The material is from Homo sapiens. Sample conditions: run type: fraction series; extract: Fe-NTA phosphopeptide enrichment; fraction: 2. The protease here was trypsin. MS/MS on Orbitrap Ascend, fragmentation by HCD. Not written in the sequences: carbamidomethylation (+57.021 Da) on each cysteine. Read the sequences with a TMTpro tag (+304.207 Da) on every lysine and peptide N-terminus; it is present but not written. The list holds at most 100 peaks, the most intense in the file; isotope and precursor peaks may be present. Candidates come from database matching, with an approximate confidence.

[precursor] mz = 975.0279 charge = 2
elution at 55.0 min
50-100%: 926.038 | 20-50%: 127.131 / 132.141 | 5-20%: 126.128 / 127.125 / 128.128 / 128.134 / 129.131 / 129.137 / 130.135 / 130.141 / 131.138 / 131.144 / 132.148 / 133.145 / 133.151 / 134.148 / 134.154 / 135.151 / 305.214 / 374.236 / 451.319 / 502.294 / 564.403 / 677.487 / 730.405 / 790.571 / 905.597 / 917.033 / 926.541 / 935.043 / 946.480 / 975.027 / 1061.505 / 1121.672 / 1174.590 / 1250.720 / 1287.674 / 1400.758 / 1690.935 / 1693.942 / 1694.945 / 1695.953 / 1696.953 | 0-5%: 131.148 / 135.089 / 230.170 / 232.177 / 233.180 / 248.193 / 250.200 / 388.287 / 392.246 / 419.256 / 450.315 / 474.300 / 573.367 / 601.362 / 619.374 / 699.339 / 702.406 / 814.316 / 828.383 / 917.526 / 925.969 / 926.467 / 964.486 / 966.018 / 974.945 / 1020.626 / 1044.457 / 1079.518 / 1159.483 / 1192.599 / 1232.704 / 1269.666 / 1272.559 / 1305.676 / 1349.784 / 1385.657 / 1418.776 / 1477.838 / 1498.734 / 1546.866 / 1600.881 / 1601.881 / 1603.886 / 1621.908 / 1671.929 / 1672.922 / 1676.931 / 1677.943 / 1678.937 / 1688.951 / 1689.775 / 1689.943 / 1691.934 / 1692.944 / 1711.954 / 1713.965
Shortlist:
* S(+79.97)QVETDDLILK: almost certain
Modifications: phosphorylation on S1
Monoisotopic mass: 1948.0415 Da
Mass error: -0.1 ppm
Share of listed intensity explained: 77%
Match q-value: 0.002
Protein match: Aquaporin-4 (AQP4, P55087)
Neutral mass: 1948.041 Da
Residues the ladder does not order: none
Marked peaks:
451.319  y(1)
564.403  y(2)
677.487  y(3)
790.571  y(4)
905.597  y(5)
1020.626  y(6)
1121.672  y(7)
1250.720  y(8)
1349.784  y(9)
1477.838  y(10)
699.339  b(3)
828.383  b(4)
1044.457  b(6)
1159.483  b(7)
1272.559  b(8)
1385.657  b(9)
1498.734  b(10)
1232.704  y(8)-H2O
502.294  b(2)-H3PO4
601.362  b(3)-H3PO4
730.405  b(4)-H3PO4
946.480  b(6)-H3PO4
1061.505  b(7)-H3PO4
1174.590  b(8)-H3PO4
1287.674  b(9)-H3PO4
1400.758  b(10)-H3PO4
926.038  prec-H3PO4^2+
966.018  prec-H2O^2+
975.027  prec^2+
305.214  whole tag
126.128  tag reporter
127.125  tag reporter
127.131  tag reporter
128.128  tag reporter
128.134  tag reporter
129.131  tag reporter
129.137  tag reporter
130.135  tag reporter
130.141  tag reporter
131.138  tag reporter
131.144  tag reporter
131.148  tag reporter
132.141  tag reporter
132.148  tag reporter
133.145  tag reporter
133.151  tag reporter
134.148  tag reporter
134.154  tag reporter
135.151  tag reporter
926.541  prec-H3PO4^2+ isotope